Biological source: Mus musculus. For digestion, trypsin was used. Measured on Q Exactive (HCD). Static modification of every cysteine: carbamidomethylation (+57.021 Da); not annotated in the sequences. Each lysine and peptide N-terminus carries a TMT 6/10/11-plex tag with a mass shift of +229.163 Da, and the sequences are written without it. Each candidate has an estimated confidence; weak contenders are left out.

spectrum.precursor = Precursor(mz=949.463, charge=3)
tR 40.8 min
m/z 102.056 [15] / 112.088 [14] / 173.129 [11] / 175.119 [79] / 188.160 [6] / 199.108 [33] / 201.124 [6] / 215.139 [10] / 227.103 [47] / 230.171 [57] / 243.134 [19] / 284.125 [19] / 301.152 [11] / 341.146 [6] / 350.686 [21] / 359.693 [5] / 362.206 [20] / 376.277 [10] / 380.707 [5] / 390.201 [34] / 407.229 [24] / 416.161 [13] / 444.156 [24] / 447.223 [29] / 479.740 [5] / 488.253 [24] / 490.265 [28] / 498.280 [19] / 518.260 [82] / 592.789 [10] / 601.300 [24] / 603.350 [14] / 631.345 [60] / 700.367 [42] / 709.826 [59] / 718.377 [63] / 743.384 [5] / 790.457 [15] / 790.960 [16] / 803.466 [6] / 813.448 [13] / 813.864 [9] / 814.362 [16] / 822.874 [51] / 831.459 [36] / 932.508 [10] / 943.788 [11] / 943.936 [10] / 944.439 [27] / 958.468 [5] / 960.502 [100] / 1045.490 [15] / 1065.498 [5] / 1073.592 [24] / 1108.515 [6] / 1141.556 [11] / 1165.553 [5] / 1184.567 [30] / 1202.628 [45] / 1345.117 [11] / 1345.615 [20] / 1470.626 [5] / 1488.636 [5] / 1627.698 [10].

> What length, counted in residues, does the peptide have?
Peptide length = 24 residues.

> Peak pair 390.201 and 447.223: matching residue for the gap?
Gap of 57.022 observed, consistent with residue mass 57.021 for glycine (G).

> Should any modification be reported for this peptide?
No, none.

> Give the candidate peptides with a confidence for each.
CGALSLELEPEGCPENTGTSPSRR - 99%

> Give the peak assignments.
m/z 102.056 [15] [immonium E] / 112.088 [14] [immonium R-NH3] / 173.129 [11] [internal LS-CO] / 175.119 [79] [y1+] / 188.160 [6] [?] / 199.108 [33] [internal EP-CO] / 201.124 [6] [internal LS] / 215.139 [10] [internal LE-CO] / 227.103 [47] [internal EP] / 230.171 [57] [cleaved tag] / 243.134 [19] [internal LE] / 284.125 [19] [internal PEG] / 301.152 [11] [?] / 341.146 [6] [internal PEN] / 350.686 [21] [?] / 359.693 [5] [?] / 362.206 [20] [a1+] / 376.277 [10] [?] / 380.707 [5] [y7++] / 390.201 [34] [b1+] / 407.229 [24] [?] / 416.161 [13] [?] / 444.156 [24] [internal PEGC] / 447.223 [29] [b2+] / 479.740 [5] [y9-NH3++] / 488.253 [24] [y9++] / 490.265 [28] [a3+] / 498.280 [19] [y4-NH3+] / 518.260 [82] [b3+] / 592.789 [10] [y11-NH3++] / 601.300 [24] [y11++] / 603.350 [14] [a4+] / 631.345 [60] [b4+] / 700.367 [42] [b5-H2O+] / 709.826 [59] [y13++] / 718.377 [63] [b5+] / 743.384 [5] [y7-NH3+] / 790.457 [15] [?] / 790.960 [16] [?] / 803.466 [6] [a6+] / 813.448 [13] [b6-H2O+] / 813.864 [9] [y15-H2O++] / 814.362 [16] [y15-NH3++] / 822.874 [51] [y15++] / 831.459 [36] [b6+] / 932.508 [10] [a7+] / 943.788 [11] [prec-NH3+++] / 943.936 [10] [y17++] / 944.439 [27] [?] / 958.468 [5] [y9-NH3+] / 960.502 [100] [b7+] / 1045.490 [15] [?] / 1065.498 [5] [?] / 1073.592 [24] [b8+] / 1108.515 [6] [y20++] / 1141.556 [11] [?] / 1165.553 [5] [?] / 1184.567 [30] [y11-NH3+] / 1202.628 [45] [b9+] / 1345.117 [11] [?] / 1345.615 [20] [?] / 1470.626 [5] [?] / 1488.636 [5] [?] / 1627.698 [10] [?].

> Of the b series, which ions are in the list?
b1, b2, b3, b4, b5, b6, b7, b8 and b9.

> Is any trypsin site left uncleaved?
1 missed: after R23.

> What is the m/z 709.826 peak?
m/z 709.826 = y13++; the last 13 residues (GCPENTGTSPSRR), charge 2+.

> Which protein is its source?
Heat shock 70 kDa protein 12B (Hspa12b, Q9CZJ2), residues 627 to 650.